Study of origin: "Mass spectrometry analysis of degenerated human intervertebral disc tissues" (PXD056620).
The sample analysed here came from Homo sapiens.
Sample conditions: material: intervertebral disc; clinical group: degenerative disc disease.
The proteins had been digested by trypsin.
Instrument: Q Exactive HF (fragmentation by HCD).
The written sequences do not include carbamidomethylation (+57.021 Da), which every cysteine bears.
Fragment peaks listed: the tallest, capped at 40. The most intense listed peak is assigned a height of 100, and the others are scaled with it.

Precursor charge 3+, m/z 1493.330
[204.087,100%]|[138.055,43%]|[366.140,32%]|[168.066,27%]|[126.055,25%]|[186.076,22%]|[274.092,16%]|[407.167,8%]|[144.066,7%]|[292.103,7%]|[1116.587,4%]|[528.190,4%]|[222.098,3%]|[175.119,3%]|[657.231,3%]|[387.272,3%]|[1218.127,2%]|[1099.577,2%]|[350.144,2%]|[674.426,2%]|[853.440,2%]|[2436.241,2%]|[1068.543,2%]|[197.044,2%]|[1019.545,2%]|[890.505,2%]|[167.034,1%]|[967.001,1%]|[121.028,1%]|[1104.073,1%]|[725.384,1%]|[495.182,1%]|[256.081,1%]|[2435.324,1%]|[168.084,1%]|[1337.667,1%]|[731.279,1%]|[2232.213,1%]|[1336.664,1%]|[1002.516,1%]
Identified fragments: 175.119 is y1, 387.272 is y3, 674.426 is y6, 890.505 is y8, 1019.545 is y9, 967.001 is y17++, 1002.516 is y18++, 725.384 is b7, 853.440 is b8, 1099.577 is b10, 138.055 is HexNAc fragment, 144.066 is HexNAc fragment, 168.066 is HexNAc-2H2O, 186.076 is HexNAc-H2O, 204.087 is HexNAc, 274.092 is NeuAc-H2O, 292.103 is NeuAc, 366.140 is HexHexNAc, 528.190 is Hex2HexNAc, 657.231 is HexHexNAcNeuAc, 1116.587 is Y0++, 1218.127 is Y1++
Top hit: LDAPTNLQFVN[Glycan:HexNAc5Hex4NeuAc2]ETDSTVLVR
Confidence in the match: 90%
Chemical formula: C183H297N33O95
Calculated monoisotopic mass: 4476.9424 Da
Intensity explained: 83%
Bonds covered: 10 of 19
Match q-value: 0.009
Source protein: Fibronectin (FN1, P02751)
Position in protein: 997-1016
Protein's organism: Homo sapiens
Stretches of unproven order: L1-D2, P4-L7, F9-V10, T13-D14, S15-V17, L18-V19